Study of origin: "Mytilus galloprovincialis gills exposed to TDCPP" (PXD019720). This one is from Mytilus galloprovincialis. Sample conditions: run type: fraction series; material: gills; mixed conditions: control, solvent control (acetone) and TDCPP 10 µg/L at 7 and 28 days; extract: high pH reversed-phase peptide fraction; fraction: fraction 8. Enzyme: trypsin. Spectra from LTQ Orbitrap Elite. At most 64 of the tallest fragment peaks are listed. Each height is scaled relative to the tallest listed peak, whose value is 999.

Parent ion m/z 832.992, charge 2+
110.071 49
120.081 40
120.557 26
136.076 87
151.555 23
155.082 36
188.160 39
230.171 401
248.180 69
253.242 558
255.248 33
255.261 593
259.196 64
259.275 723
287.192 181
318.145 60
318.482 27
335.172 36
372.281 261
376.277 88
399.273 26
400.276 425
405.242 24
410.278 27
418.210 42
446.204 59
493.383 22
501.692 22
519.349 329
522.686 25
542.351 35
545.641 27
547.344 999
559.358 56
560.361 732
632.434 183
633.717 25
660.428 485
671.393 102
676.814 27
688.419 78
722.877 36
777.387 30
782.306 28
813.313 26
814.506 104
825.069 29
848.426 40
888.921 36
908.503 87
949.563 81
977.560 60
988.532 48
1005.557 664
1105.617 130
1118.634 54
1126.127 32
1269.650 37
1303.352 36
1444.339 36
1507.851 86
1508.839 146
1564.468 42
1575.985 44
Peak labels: immonium F (120.081), immonium Y (136.076), internal-PG (155.082), whole tag (230.171), a1 (259.196), b1 (287.192), internal-PGY (318.145), a2 (372.281), y1 (376.277), b2 (400.276), internal-PGYQ (446.204), a3 (519.349), y3-H2O (542.351), b3 (547.344), y3 (560.361), a4 (632.434), b4 (660.428), y4-NH3 (671.393), y4 (688.419), b6 (814.506), y6 (908.503), b7 (977.560), y7-NH3 (988.532), y7 (1005.557), b8 (1105.617), y8 (1118.634)
Best match: (tmt)-GLFLPGYQPSK(tmt) 99%
Molecular formula: C74[13C]8H127N15[15N]2O19 | Explained intensity: 64% | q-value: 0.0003 | Source protein: 4-hydroxyphenylpyruvate dioxygenase (MGAL_10B086676, A0A8B6BF89) | Taxon: Mytilus galloprovincialis | Residues whose order the peaks leave open: P9-S10